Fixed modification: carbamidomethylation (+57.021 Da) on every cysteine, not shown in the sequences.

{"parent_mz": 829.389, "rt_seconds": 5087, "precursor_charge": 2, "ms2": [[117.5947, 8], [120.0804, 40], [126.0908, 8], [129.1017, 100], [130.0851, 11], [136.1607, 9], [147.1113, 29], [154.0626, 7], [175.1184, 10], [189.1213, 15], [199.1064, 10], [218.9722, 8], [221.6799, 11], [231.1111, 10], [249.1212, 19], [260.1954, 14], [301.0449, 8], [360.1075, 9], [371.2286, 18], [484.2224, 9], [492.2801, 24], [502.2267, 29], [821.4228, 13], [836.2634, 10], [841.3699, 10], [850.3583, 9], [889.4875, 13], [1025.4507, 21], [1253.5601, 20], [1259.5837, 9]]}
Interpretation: EFKDIDQFMDELK
Conf.: 90%
Modified residues: none | Chemical formula: C74H112N16O25S | Calculated mass: 1656.7705 Da | Matched intensity: 59% | Cleavages seen: 4 of 12 | Source protein: Transcriptional repressor NrdR (nrdR, A0A0K2G6T1) | Protein's organism: Nitrospira moscoviensis | Precursor neutral mass: 1656.763 Da
Assignments:
y1: 147.1113
y2: 260.1954
y8: 1025.4507
y10: 1253.5601
y1-18: 129.1017
y1-17: 130.0851
y3-18: 371.2286
b4-18: 502.2267
a2: 249.1212
imm F: 120.0804

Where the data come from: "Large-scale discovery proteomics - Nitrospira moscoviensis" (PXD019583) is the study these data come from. Derived from Nitrospira moscoviensis. Sample details: run type: fraction series; strain: M-1; genome: NZ_CP011801.1; material: cells; medium: NOB mineral salts medium with nitrite; setting: membrane bioreactor, steady state; extract: soluble protein fraction, high pH reversed-phase fractionated; fraction: high pH fraction 4. Digest: trypsin. The peptides were measured on Q Exactive.